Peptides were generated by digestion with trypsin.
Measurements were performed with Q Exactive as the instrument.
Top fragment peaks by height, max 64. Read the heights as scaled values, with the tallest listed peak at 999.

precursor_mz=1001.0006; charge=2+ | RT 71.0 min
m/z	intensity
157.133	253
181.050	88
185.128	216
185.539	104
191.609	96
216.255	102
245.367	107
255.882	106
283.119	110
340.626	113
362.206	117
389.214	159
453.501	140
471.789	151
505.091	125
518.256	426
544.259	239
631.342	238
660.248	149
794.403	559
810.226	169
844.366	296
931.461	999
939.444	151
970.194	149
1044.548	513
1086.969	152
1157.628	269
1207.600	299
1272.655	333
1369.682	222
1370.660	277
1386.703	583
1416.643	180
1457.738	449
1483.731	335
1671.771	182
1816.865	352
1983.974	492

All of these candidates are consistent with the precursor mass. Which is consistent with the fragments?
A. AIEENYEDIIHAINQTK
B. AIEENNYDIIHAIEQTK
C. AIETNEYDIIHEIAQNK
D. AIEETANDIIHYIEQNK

It is D, AIEETANDIIHYIEQNK.

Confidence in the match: almost certain, 99%
Explained peaks:
  157.133 a2
  185.128 b2
  389.214 y3
  518.256 y4
  544.259 b5
  631.342 y5
  794.403 y6
  844.366 b8
  931.461 y7
  939.444 b9-H2O
  1044.548 y8
  1157.628 y9
  1207.600 b11
  1272.655 y10
  1369.682 y11-NH3
  1370.660 b12
  1386.703 y11
  1457.738 y12
  1483.731 b13
  1816.865 y15